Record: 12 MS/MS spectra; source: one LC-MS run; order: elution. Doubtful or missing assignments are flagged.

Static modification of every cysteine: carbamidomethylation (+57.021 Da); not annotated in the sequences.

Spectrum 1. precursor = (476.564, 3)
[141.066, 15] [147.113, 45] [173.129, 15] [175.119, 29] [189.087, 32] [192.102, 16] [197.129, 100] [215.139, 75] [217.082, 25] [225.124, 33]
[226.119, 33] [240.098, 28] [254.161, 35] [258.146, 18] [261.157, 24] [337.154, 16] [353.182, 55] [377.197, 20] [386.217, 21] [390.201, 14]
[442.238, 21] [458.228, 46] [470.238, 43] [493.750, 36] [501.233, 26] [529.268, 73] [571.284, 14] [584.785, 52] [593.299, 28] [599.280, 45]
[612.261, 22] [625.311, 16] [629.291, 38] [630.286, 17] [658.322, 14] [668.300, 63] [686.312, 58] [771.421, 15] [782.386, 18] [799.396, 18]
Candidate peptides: {"RPSEESLE[Dehydrated]QENK": "90%"}
Share of listed intensity explained: 39%
Order not fixed by the main ion series: R1-P2, S3-E4, E8-Q9
Assignments: {"y1+": 147.113, "b2+": 254.161, "y2+": 261.157, "int. LE[Dehydrated]Q": 353.182, "y3+": 390.201, "b4+": 470.238, "y4-NH3+": 501.233, "a5+": 571.284, "b5+": 599.280, "y5-NH3+": 612.261, "y5+": 629.291, "a6+": 658.322, "b6-H2O+": 668.300, "b6+": 686.312, "b7+": 799.396}

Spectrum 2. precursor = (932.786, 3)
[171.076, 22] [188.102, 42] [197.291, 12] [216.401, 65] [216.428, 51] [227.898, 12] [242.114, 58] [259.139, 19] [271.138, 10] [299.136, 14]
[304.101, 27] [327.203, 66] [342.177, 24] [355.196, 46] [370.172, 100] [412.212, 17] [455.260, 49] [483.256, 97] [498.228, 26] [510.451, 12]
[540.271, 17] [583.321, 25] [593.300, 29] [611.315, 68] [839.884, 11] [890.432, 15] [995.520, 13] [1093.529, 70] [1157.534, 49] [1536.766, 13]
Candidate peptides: {"GAP[Oxidation]GAIGAP[Oxidation]GPAGANGDRGEAGPAGPAGPAGP[Oxidation]R": "15%", "GAP[Oxidation]GAIGAP[Oxidation]GPAGANGDRGEAGPAGP[Oxidation]AGPAGPR": "5%", "GAP[Oxidation]GAIGAP[Oxidation]GPAGANGDRGEAGPAGPAGP[Oxidation]AGPR": "5%", "GAP[Oxidation]GAIGAP[Oxidation]GPAGANGDRGEAGP[Oxidation]AGPAGPAGPR": "5%"}
Localization is not certain.
Assignments (best match): {"int. P[Oxidation]G": 171.076, "b3+": 242.114, "y2-NH3+": 271.138, "b4+": 299.136, "a5+": 342.177, "int. P[Oxidation]GAI": 355.196, "b5+": 370.172, "a6+": 455.260, "b6+": 483.256, "b7+": 540.271, "a8+": 583.321, "b8-H2O+": 593.300, "b8+": 611.315, "y25++": 1093.529}

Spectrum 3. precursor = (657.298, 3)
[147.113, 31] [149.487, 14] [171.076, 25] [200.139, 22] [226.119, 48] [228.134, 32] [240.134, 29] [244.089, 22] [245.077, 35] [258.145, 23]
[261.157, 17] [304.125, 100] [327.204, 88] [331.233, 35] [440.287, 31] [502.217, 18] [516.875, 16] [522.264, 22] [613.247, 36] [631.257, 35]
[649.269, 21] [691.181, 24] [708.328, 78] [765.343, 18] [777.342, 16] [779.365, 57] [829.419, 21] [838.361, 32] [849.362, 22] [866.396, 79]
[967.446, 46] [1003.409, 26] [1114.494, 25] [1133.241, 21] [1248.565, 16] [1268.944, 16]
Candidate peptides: {"KEEDEPQFTSAGENFNK": "95%"}
Share of listed intensity explained: 51%
Order not fixed by the main ion series: K1-E2, E3-D4, P6-F8, G12-E13, N14-F15
Assignments: {"y1+": 147.113, "int. PQ": 226.119, "b2-H2O+": 240.134, "int. ED": 245.077, "b2+": 258.145, "y2+": 261.157, "b4+": 502.217, "y4+": 522.264, "b5-H2O+": 613.247, "b5+": 631.257, "y6+": 708.328, "y7+": 779.365, "b7-H2O+": 838.361, "y8-NH3+": 849.362, "y8+": 866.396, "y9+": 967.446}

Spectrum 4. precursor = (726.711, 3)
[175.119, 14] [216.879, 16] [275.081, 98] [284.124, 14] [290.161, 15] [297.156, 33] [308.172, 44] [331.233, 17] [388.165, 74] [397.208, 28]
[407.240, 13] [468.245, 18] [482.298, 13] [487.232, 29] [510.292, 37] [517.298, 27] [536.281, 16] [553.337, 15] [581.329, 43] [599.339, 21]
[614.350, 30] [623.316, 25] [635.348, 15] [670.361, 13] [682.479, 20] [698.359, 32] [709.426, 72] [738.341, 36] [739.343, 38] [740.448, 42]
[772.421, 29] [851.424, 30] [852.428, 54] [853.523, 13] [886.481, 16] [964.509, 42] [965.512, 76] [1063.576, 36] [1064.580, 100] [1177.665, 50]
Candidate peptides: {"RSAYISSSPDEVALVEGIQR via the M+1 peak": "35%", "EESNVMRNFLQKSQKPSR": "10%"}
More than one sequence is compatible with the scan.
Assignments (best match): {"y1+": 175.119, "y13-NH3++": 698.359, "b8+": 852.428}

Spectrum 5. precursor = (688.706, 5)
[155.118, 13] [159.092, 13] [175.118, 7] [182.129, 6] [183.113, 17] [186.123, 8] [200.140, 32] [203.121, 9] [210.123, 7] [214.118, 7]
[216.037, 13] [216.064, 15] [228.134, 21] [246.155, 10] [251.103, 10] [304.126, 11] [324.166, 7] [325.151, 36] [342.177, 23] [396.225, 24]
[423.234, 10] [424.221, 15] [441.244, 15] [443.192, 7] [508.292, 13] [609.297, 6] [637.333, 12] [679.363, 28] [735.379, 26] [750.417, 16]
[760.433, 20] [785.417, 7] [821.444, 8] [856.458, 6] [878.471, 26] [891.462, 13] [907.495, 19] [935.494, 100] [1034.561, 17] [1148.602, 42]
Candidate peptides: {"VMLRPGDFESRWEDDDEDESSSASDVLSHK via the M+1 peak": "60%"}
Assignments: {"W immonium": 159.092, "a2+": 203.121, "y7+": 785.417, "y8+": 856.458}

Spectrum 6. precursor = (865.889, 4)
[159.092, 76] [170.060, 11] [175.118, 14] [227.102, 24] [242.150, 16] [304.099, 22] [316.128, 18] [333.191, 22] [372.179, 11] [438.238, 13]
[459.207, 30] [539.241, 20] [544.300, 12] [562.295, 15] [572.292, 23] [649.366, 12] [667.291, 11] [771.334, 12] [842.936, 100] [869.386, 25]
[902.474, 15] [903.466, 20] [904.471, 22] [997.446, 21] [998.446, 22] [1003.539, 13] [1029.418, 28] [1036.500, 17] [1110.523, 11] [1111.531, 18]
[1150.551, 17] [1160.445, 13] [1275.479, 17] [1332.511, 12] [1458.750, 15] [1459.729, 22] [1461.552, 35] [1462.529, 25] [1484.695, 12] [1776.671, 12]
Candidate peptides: {"KPEDWDEEMDGEWEPPVIQNPEYKGEWK": "90%"}
Share of listed intensity explained: 52%
Order not fixed by the main ion series: K1-D6, W13-E14, P15-Q19, P21-E26, W27-K28
Assignments: {"W immonium": 159.092, "b4-NH3++": 227.102, "int. IQ": 242.150, "int. EW": 316.128, "y2+": 333.191, "y14+++": 562.295, "int. PPVIQN": 649.366, "b6+": 771.334, "y14++": 842.936, "b8+": 1029.418, "y8+": 1036.500, "y9+": 1150.551, "b9+": 1160.445, "b10+": 1275.479, "b11+": 1332.511, "b12+": 1461.552, "b14+": 1776.671}

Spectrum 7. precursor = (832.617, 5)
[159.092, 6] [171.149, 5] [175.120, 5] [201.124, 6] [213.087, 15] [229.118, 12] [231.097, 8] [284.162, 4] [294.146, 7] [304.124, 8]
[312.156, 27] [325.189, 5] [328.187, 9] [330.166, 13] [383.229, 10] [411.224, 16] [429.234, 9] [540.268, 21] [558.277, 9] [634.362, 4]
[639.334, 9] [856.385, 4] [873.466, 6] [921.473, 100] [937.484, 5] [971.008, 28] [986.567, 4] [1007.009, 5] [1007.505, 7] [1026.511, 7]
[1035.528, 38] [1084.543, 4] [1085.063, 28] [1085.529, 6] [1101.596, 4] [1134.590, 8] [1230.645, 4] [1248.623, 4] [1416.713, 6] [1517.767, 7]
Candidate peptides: unidentified

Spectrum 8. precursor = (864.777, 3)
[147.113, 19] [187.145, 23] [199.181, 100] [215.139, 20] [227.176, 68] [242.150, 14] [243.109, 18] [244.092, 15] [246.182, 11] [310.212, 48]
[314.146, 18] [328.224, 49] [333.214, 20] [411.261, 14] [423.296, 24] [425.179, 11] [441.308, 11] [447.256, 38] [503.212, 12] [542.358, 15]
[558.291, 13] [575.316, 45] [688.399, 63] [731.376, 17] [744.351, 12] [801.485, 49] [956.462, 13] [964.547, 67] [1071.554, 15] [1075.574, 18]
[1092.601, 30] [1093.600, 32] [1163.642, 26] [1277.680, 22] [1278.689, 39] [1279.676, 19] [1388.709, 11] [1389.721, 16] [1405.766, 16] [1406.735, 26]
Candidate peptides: none found

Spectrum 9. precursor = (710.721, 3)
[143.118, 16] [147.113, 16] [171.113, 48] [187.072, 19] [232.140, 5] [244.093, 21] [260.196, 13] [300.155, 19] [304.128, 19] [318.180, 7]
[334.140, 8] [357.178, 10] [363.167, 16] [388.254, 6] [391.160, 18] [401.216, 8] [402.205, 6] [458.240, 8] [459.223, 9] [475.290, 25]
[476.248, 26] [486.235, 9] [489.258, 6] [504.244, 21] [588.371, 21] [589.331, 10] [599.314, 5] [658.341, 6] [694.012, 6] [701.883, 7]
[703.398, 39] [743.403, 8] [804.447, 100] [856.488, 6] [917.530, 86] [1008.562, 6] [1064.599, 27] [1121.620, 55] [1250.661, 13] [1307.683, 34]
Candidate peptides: {"GRVSITELAQASNSLIAWGR via the M+1 peak": "60%"}
Assignments: {"y2+": 232.140, "y4+": 489.258, "b7+": 743.403, "b8+": 856.488}

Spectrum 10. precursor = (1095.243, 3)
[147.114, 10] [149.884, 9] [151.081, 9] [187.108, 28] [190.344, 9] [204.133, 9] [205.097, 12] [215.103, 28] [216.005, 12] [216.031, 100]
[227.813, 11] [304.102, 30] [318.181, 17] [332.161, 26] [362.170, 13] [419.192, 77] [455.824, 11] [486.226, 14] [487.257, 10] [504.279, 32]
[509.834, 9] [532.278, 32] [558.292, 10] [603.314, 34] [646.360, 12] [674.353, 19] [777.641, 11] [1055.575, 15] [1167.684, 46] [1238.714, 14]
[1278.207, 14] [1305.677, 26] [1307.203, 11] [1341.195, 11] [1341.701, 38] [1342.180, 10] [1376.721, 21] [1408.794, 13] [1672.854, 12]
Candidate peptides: {"DVFGLAAGSDQLNVISCQGLAPQGRP[Oxidation]GISLVK": "35%"}
Assignments: {"y1+": 147.114, "a2+": 187.108, "int. FG": 205.097, "b2+": 215.103, "int. FGL": 318.181, "b3+": 362.170, "b4+": 419.192, "a5+": 504.279, "b5+": 532.278, "b6+": 603.314, "a7+": 646.360, "b7+": 674.353, "y20++": 1055.575, "y11+": 1167.684, "y12+": 1238.714, "y25++": 1305.677, "y26++": 1341.195, "y27++": 1376.721}

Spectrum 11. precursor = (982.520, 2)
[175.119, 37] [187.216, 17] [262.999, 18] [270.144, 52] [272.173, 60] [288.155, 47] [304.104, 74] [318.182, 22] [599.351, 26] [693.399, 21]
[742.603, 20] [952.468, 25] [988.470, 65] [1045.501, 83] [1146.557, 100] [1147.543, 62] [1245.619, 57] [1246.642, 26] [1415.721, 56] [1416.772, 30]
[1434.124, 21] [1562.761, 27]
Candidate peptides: {"TSVLFGLVTGPENQFTPR via the M+1 peak": "90%"}
Share of listed intensity explained: 61%
Order not fixed by the main ion series: T1-V3, L4-F5, G6-L7, P11-T16
Assignments: {"y1+": 175.119, "b3-H2O+": 270.144, "y2+": 272.173, "b3+": 288.155, "int. LFG": 318.182, "y8+": 988.470, "y9+": 1045.501, "y10+": 1146.557, "y11+": 1245.619, "y13+": 1415.721}

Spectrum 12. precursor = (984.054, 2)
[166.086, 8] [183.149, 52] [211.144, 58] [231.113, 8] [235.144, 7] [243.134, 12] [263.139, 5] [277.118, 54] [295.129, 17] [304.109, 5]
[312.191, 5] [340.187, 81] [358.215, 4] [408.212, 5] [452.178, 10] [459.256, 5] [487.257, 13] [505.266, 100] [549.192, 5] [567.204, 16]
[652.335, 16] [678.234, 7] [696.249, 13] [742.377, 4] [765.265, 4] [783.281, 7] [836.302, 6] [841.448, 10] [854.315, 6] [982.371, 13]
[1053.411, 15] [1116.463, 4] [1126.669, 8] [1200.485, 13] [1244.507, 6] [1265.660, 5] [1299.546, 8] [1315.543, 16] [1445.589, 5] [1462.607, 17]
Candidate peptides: {"PPSIFAEVPQAQPVLVFK": "30%"}
Assignments: {"b7+": 742.377, "b8+": 841.448, "y10+": 1126.669, "b12+": 1265.660}

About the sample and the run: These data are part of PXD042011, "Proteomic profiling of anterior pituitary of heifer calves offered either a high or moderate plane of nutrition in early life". Biological source: Bos taurus. The sample: material: anterior pituitary; time: 21 weeks of age. Proteolytic enzyme: trypsin. Run on Q Exactive HF, fragmented with HCD.